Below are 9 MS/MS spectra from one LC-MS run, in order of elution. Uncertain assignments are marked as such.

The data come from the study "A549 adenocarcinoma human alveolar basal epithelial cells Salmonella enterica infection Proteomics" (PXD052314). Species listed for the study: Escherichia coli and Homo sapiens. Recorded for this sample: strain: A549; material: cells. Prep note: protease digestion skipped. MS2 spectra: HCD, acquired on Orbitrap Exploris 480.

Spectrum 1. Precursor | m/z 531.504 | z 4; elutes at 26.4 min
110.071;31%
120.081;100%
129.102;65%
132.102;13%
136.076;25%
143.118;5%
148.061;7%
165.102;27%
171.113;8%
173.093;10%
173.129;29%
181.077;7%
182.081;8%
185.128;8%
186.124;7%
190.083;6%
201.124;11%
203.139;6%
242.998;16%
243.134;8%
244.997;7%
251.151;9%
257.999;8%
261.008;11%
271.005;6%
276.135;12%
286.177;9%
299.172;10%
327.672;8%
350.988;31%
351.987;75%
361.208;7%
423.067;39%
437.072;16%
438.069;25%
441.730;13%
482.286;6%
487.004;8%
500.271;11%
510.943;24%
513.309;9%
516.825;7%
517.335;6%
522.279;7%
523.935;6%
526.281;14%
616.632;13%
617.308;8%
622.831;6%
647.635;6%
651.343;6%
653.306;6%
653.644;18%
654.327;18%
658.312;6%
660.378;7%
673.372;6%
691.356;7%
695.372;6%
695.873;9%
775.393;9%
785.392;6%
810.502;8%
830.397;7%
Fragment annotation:
y2 190.083
y8 775.393
y12(2+) 622.831
y13(2+) 691.356
y15(2+) 785.392
y15(3+) 523.935
y17(3+) 616.632
b2 276.135
immonium H 110.071
immonium F 120.081
immonium Y 136.076
Candidate: FQYDSTHGKFHGTVKAENG
Est. probability: 90%
Close rivals: none in contention

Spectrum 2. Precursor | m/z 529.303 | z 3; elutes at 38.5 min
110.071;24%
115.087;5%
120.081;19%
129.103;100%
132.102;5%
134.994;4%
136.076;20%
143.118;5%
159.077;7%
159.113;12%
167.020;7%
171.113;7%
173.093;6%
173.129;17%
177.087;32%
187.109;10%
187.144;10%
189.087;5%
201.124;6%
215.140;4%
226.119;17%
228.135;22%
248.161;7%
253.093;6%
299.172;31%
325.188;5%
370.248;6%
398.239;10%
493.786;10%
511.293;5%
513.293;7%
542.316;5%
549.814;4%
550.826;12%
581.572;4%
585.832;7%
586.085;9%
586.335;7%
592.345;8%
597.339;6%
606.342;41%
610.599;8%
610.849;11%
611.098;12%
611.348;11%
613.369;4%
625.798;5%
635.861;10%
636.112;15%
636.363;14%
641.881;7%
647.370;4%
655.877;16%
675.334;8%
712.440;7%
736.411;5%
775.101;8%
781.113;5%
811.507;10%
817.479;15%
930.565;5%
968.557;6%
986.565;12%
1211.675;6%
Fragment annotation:
y2 177.087
y11(2+) 585.832
b2 187.109
b9 986.565
b9(2+) 493.786
b10(2+) 542.316
b11 1211.675
b11(2+) 606.342
b12(2+) 655.877
y2-H2O 159.077
b4-H2O 398.239
b9-H2O 968.557
b11-H2O(2+) 597.339
b12-NH3(2+) 647.370
a2 159.113
int(PQV) 325.188
y11(2+) M+1 586.335
Candidate: SVKTARELTPQVVSA
Est. probability: 98%
Close rivals: none in contention

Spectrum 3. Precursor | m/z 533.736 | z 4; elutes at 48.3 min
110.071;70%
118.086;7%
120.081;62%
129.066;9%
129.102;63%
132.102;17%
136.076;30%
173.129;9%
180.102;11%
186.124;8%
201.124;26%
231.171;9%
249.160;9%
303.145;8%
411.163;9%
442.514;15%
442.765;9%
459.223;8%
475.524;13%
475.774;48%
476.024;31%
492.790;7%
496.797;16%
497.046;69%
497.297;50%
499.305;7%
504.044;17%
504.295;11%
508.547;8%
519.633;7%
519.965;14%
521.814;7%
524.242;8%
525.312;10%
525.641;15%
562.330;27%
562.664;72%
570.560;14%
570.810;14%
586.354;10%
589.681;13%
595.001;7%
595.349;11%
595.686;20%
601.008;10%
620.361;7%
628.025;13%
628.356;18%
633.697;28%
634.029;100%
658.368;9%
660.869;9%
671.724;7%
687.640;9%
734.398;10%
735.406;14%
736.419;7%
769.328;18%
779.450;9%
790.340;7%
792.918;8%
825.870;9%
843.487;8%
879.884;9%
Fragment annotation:
y2 303.145
y7(2+) 459.223
y13(2+) 769.328
y14(2+) 825.870
y18(3+) 687.640
b2 129.066
immonium H 110.071
immonium F 120.081
Candidate: AGDTHLGGEDFDNRMVNHF
Est. probability: 80%
Close rivals: none in contention

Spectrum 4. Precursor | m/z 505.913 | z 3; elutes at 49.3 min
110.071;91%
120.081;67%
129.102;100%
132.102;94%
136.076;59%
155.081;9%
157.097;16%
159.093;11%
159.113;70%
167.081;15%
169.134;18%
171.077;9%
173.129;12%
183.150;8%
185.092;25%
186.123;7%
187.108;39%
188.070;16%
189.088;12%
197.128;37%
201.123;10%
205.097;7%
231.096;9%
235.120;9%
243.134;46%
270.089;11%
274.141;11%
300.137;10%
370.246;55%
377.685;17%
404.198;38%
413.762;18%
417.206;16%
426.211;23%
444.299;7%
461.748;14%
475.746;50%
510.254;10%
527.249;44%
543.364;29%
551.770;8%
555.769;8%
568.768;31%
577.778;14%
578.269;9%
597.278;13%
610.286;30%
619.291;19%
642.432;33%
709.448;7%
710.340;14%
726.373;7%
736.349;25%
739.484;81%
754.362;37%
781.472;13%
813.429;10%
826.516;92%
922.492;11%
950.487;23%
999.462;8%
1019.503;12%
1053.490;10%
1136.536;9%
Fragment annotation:
y1 132.102
b2 235.120
b6 754.362
b6(2+) 377.685
b7(2+) 426.211
b8 950.487
b8(2+) 475.746
b9 1053.490
b9(2+) 527.249
b10(2+) 577.778
y2-H2O 243.134
b3-H2O(2+) 187.108
b6-H2O 736.349
b7-H2O(2+) 417.206
b10-H2O 1136.536
b10-H2O(2+) 568.768
b11-H2O(2+) 619.291
a6 726.373
a8 922.492
int(PVC) 300.137
immonium H 110.071
immonium F 120.081
Candidate: HPRDFTPVCTTEL
Est. probability: 98%
Close rivals: none in contention
Likely also present: SVSPVVRVAV (2+), giving b3 274.141, y5 543.364, y6 642.432, y7 739.484, y8 826.516

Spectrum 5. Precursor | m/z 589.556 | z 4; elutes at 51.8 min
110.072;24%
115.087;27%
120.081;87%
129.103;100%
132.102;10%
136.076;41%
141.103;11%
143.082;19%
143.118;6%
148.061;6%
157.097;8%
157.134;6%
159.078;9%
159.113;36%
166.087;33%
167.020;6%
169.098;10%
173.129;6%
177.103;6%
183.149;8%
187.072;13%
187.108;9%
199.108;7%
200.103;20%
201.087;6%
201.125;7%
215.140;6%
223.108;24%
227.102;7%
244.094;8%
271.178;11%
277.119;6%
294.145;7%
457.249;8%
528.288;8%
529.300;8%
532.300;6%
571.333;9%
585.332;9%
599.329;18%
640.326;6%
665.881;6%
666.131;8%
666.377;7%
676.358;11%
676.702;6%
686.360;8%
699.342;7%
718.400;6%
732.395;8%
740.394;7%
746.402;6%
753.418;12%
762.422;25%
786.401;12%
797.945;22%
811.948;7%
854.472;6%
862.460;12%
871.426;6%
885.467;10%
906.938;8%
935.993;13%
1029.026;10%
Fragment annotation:
y1 132.102
y14(2+) 762.422
y15(2+) 797.945
y15(3+) 532.300
y16(2+) 862.460
y17(2+) 935.993
y19(2+) 1029.026
y19(3+) 686.360
b2 143.082
b3 200.103
y14-H2O(2+) 753.418
a2 115.087
immonium H 110.072
immonium F 120.081
Candidate: AAGVGEFEAGISKNGQTREHALL
Est. probability: 90%
Close rivals: none in contention

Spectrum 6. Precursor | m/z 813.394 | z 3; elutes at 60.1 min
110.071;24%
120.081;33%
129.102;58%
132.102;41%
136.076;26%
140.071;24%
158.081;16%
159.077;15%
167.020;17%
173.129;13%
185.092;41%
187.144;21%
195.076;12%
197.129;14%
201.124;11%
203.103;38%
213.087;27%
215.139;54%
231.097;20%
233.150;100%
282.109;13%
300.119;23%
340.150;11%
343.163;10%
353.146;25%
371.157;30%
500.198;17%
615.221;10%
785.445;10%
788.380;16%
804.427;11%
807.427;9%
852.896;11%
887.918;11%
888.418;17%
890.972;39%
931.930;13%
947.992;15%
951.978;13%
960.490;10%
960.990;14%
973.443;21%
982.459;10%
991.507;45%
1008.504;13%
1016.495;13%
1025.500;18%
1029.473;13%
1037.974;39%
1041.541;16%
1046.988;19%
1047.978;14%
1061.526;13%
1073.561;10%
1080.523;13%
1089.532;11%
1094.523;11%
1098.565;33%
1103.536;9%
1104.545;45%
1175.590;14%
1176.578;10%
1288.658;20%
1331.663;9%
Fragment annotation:
y1 132.102
y2 233.150
y17(2+) 960.990
y18(2+) 1025.500
y20(2+) 1104.545
b2 231.097
b18(2+) 982.459
b19(2+) 1046.988
b20(2+) 1103.536
y2-H2O 215.139
y17-H2O(2+) 951.978
y18-H2O(2+) 1016.495
b2-H2O 213.087
b3-H2O 300.119
b4-H2O 371.157
b5-H2O 500.198
b6-H2O 615.221
b16-H2O(2+) 887.918
b16-NH3(2+) 888.418
b18-H2O(2+) 973.443
b19-H2O(2+) 1037.974
b20-H2O(2+) 1094.523
a2 203.103
int(SA) 159.077
immonium F 120.081
Candidate: ETSAEDEGVSQRKFLDGNELTL
Est. probability: 90%
Close rivals: none in contention

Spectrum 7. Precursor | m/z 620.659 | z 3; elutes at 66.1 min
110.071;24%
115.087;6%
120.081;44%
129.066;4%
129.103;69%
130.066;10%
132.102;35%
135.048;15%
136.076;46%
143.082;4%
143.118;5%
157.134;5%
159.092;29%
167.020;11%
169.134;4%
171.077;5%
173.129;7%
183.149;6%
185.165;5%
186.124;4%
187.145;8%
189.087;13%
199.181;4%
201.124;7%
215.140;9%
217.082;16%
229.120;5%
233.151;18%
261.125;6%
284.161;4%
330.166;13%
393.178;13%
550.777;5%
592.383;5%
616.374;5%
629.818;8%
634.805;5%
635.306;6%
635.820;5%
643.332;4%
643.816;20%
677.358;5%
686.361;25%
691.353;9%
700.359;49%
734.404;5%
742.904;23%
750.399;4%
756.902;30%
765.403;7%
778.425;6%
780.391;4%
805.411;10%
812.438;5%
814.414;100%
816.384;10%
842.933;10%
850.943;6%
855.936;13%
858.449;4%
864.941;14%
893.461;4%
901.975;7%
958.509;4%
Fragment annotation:
y1 132.102
y2 233.151
b2 217.082
b3 330.166
b7 816.384
b9(2+) 550.777
b10(2+) 643.816
b11(2+) 700.359
b12(2+) 756.902
b13(2+) 814.414
b14(2+) 864.941
y2-H2O 215.140
b10-H2O(2+) 634.805
b10-NH3(2+) 635.306
b11-H2O(2+) 691.353
b13-H2O(2+) 805.411
b14-H2O(2+) 855.936
a2 189.087
int(SL-CO) 173.129
int(SL) 201.124
int(ID) 229.120
immonium W 159.092
Candidate: ESLRNTDRQWLIDTL
Est. probability: 99%
Close rivals: none in contention

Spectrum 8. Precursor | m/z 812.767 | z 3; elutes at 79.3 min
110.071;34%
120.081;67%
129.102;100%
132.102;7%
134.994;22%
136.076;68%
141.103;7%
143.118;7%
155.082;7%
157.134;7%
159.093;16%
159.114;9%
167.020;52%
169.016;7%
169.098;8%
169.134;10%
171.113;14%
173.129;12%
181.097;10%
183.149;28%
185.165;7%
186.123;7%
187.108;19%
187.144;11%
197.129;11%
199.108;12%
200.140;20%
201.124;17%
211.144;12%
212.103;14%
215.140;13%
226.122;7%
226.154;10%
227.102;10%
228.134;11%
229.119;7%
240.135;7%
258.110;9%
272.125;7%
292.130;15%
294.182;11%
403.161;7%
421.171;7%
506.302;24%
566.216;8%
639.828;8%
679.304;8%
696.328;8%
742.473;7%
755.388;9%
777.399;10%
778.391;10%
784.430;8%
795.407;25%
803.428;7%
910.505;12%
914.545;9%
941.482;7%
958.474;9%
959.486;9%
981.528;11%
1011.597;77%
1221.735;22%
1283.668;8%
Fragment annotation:
y8 914.545
y9 1011.597
y9(2+) 506.302
y11 1221.735
b6 795.407
b7 958.474
b3-NH3 403.161
b5-NH3 679.304
b6-H2O 777.399
int(YQE) 421.171
immonium Y 136.076
Candidate: QQYYLVYQEPIPTAQLVQRV
Est. probability: 90%
Close rivals: none in contention

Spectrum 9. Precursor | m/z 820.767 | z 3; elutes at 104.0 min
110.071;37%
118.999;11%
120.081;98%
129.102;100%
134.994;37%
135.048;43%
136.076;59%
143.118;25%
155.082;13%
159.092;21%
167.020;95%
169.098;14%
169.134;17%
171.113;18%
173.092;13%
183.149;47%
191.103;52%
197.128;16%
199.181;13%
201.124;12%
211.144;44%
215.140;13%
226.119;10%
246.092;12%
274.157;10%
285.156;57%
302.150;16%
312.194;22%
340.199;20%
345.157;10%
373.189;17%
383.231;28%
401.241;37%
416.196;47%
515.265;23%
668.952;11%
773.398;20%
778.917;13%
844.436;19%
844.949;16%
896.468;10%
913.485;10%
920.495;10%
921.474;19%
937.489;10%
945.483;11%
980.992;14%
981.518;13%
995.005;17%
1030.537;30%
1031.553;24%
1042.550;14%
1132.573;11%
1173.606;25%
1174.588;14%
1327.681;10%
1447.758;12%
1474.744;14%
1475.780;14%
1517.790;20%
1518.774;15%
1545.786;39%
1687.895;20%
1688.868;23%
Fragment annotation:
y2 191.103
y4 401.241
b2 171.113
b3 285.156
b4 416.196
b5 515.265
b13(2+) 778.917
b14(2+) 844.436
b16(2+) 921.474
b17(2+) 995.005
y2-H2O 173.092
y4-H2O 383.231
a2 143.118
int(PGF) 302.150
int(PLT) 312.194
int(VNM) 345.157
int(PGFA) 373.189
immonium H 110.071
immonium F 120.081
Candidate: AVNMVPFPRLHFFMPGFAPLTA
Est. probability: 90%
Close rivals: none in contention